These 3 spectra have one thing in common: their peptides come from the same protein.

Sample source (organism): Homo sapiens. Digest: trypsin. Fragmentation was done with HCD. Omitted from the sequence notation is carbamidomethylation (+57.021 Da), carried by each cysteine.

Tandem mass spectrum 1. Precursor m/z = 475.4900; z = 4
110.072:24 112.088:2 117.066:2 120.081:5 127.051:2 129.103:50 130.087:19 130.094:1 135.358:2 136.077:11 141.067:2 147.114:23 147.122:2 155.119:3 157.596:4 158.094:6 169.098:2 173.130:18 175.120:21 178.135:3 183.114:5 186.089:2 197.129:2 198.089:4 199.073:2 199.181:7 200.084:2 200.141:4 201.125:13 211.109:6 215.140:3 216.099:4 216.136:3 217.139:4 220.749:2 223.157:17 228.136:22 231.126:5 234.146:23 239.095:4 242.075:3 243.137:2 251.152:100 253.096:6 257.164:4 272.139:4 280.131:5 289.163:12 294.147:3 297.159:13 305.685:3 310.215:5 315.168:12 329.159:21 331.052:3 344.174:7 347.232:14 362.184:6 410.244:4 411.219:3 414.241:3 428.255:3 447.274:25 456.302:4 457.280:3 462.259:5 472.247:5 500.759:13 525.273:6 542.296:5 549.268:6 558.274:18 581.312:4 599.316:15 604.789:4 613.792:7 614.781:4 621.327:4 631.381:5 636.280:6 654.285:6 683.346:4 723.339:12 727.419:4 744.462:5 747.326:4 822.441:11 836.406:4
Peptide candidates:
1) VQSLNIEN(+0.98)GSEKHDLSK (90%)
Matched peaks: y1 (147.114) | y2 (234.146) | y3 (347.232) | y4 (462.259) | y5 (599.316) | y6 (727.419) | y8^2 (472.247) | y9^2 (500.759) | y10^2 (558.274) | y15^2 (836.406) | b2 (228.136) | b3 (315.168) | b4 (428.255) | b5 (542.296) | y1-H2O (129.103) | y1-NH3 (130.087) | y2-H2O (216.136) | y5-H2O (581.312) | y10-H2O^2 (549.268) | y11-H2O^2 (613.792) | b2-NH3 (211.109) | b3-H2O (297.159) | b4-H2O (410.244) | b4-NH3 (411.219) | b5-NH3 (525.273) | a2 (200.141) | imm H (110.072)

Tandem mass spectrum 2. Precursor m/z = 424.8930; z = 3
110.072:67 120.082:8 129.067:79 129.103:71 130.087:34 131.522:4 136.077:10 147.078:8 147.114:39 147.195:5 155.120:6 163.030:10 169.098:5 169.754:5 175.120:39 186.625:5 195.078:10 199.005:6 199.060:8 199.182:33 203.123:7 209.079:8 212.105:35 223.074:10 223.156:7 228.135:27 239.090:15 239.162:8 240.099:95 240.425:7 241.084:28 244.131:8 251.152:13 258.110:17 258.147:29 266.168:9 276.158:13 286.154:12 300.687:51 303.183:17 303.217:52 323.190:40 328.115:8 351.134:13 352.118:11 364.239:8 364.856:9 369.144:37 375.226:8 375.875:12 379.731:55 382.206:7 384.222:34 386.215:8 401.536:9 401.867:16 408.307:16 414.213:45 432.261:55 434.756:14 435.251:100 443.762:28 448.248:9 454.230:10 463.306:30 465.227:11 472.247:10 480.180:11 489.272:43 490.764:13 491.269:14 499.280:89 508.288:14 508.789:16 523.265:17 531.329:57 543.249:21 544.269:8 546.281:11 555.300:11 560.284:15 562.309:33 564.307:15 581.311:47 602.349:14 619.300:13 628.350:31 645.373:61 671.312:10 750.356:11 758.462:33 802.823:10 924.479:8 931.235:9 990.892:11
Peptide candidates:
1) EQEQLNVEKR (99%)
Matched peaks: y1 (175.120) | y2 (303.217) | y3 (432.261) | y4 (531.329) | y4^2 (266.168) | y5 (645.373) | y5^2 (323.190) | y6 (758.462) | y6^2 (379.731) | y7^2 (443.762) | y8^2 (508.288) | b2 (258.110) | y5-NH3 (628.350) | y7-H2O^2 (434.756) | y7-NH3^2 (435.251) | y8-H2O^2 (499.280) | b2-H2O (240.099) | b2-NH3 (241.084) | b3-H2O (369.144) | y8^2 isotope (508.789)

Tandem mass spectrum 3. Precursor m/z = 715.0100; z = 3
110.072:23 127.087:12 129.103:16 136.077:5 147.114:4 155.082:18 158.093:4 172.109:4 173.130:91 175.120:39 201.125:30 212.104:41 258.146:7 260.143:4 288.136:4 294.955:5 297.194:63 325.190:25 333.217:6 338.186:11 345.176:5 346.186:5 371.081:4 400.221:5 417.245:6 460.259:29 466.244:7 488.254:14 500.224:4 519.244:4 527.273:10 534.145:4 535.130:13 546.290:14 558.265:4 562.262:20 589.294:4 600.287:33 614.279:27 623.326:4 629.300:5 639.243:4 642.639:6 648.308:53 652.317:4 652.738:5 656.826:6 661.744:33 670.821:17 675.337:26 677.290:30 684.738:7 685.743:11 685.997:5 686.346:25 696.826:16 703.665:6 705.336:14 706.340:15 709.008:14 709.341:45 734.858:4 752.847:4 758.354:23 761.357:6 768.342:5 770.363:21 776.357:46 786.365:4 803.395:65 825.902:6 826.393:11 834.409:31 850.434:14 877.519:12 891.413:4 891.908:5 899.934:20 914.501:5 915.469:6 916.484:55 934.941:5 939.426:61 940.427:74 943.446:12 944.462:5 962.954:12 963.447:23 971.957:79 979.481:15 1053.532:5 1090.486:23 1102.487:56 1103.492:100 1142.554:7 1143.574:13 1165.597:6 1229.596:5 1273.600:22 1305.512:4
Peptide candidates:
1) SLGSMKEENNHLQEELER (90%)
Matched peaks: y1 (175.120) | y3 (417.245) | y4 (546.290) | y5 (675.337) | y6 (803.395) | y7 (916.484) | y8 (1053.532) | y8^2 (527.273) | y12^2 (770.363) | y13^2 (834.409) | y14^2 (899.934) | y15^2 (943.446) | y15^3 (629.300) | y16^2 (971.957) | y16^3 (648.308) | y17^3 (685.997) | b2 (201.125) | b3 (258.146) | b4 (345.176) | b10 (1090.486) | b11^2 (614.279) | b12^2 (670.821) | b13^2 (734.858) | y1-NH3 (158.093) | y3-NH3 (400.221) | y6-NH3 (786.365) | y11-H2O^2 (696.826) | y12-H2O^2 (761.357) | y13-NH3^2 (825.902) | y14-NH3^2 (891.413) | y15-NH3^2 (934.941) | y16-H2O^2 (962.954) | y16-NH3^2 (963.447) | a2 (173.130) | precursor-H2O^3 (709.008) | precursor-NH3^3 (709.341) | MK internal (260.143) | imm H (110.072) | y14-NH3^2 isotope (891.908)

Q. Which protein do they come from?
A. Thyroid receptor-interacting protein 11 (TRIP11, Q15643).